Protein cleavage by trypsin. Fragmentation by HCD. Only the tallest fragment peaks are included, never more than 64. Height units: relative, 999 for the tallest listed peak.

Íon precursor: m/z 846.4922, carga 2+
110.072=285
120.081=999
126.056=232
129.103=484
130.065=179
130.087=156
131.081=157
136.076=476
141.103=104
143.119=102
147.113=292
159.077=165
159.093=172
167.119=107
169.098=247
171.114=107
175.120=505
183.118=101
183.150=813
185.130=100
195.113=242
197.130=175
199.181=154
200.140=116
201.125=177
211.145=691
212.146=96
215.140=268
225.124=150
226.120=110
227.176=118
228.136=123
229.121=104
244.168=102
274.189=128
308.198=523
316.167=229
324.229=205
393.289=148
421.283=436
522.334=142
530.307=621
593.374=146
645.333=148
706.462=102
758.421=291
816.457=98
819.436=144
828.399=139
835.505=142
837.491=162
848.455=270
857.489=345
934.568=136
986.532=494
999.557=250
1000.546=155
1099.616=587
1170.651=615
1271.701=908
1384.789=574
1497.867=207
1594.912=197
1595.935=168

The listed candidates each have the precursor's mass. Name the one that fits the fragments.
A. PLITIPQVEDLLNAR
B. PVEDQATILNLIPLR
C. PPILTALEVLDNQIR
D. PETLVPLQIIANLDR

Option C, PPILTALEVLDNQIR. Matched ions (b and y): 4 for A, 3 for B, 20 for C and 2 for D.

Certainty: 0.99
Ions assigned: 175.120: y1, 530.307: y4, 645.333: y5, 758.421: y6, 857.489: y7, 986.532: y8, 1099.616: y9, 1170.651: y10, 1271.701: y11, 1384.789: y12, 1497.867: y13, 1594.912: y14, 195.113: b2, 308.198: b3, 421.283: b4, 522.334: b5, 593.374: b6, 706.462: b7, 835.505: b8, 934.568: b9, 167.119: a2, 393.289: a4, 837.491: precursor-H2O^2+, 183.150: internal PI-CO, 185.130: internal AL, 197.130: internal LT-H2O, 199.181: internal IL-CO, 201.125: internal EV-CO, 211.145: internal PI, 215.140: internal LT, 227.176: internal IL, 229.121: internal EV, 324.229: internal PIL, 212.146: internal PI isotope